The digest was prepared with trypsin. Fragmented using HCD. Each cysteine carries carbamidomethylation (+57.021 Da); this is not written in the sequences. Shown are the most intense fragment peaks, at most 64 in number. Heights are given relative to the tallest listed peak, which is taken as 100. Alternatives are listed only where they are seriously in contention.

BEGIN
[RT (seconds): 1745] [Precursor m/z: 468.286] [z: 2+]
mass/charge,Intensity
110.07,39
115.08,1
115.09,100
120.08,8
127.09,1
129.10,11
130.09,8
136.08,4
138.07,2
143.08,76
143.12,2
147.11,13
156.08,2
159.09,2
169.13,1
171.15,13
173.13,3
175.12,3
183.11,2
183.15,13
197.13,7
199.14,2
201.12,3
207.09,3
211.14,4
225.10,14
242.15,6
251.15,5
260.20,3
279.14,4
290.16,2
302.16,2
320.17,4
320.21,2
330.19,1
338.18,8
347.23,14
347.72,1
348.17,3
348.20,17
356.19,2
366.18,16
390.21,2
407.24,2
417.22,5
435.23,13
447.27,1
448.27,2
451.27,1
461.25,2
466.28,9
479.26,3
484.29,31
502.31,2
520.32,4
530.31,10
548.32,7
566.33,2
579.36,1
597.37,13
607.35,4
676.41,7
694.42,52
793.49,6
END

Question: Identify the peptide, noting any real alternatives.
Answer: [+43.0058]-VVPLHSLK (0.99)

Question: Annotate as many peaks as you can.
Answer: H immonium 110.07, a1 115.09, y1-18 129.10, y1-17 130.09, b1 143.08, y1 147.11, int VP-28 169.13, int SL-28 173.13, int SL-18 183.11, int PL-28 183.15, int VP 197.13, int SL 201.12, int HS-18 207.09, int PL 211.14, int HS 225.10, b2 242.15, int LH 251.15, y2 260.20, int LHS-18 320.17, int LHS 338.18, y3 347.23, y6^2 347.72, int PLH 348.20, int PLHS 435.23, int VPLH 447.27, int LHSL 451.27, y4-18 466.28, y4 484.29, int PLHSL 548.32, y5-18 579.36, y5 597.37, y6-18 676.41, y6 694.42, y7 793.49

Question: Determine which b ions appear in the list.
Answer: b1 and b2.

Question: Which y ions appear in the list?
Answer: y1, y2, y3, y4, y5, y6 and y7.